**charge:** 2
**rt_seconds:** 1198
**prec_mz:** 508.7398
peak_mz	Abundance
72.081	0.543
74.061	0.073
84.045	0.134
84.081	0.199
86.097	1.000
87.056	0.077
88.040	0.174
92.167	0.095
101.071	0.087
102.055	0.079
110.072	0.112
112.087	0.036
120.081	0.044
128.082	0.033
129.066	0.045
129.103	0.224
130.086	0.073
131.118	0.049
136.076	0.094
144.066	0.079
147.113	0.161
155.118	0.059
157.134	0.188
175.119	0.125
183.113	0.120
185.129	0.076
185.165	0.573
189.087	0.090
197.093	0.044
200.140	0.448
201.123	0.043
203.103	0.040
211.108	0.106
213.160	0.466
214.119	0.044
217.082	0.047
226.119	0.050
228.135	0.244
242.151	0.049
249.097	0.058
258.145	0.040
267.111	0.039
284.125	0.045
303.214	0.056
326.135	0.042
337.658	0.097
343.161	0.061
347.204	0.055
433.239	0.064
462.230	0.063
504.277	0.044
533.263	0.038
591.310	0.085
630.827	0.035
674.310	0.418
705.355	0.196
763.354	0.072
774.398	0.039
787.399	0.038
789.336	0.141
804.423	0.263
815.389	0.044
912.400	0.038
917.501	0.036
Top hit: NLDPDDTAR [99%]
Cleavages seen: 5 of 8
From protein: SH3 and multiple ankyrin repeat domains protein 2 (Shank2, Q80Z38)
Protein's organism: Mus musculus
Stretches of unproven order: N1-L2, P4-D5, T7-A8
Fragment matches:
y1 +R: 175.119
y3 +TA: 347.204
y4 +D: 462.230
y6 +PD: 674.310
y6^2+: 337.658
y7 +D: 789.336
b2 +NL: 228.135
b3 +D: 343.161
b2-17: 211.108
b3-17: 326.135
a1: 87.056
a2: 200.140
immonium T: 74.061
immonium L/I: 86.097
immonium D: 88.040
immonium R-17: 112.087
Further peaks fit a co-eluting peptide: VLVNSASAQK, 2+, precursor 508.80. Ions: y1 147.113, b2 213.160, y4 433.239, y5 504.277, y6 591.310, y7 705.355, y8 804.423, y9 917.501

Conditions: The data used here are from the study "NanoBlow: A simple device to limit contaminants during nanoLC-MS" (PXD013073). Species sampled: Mus musculus. Conditions of this sample: material: brain tryptic digest; dose: 100 ng peptide injected. Digestion was done with trypsin. MS2 spectra: HCD, acquired on Q Exactive.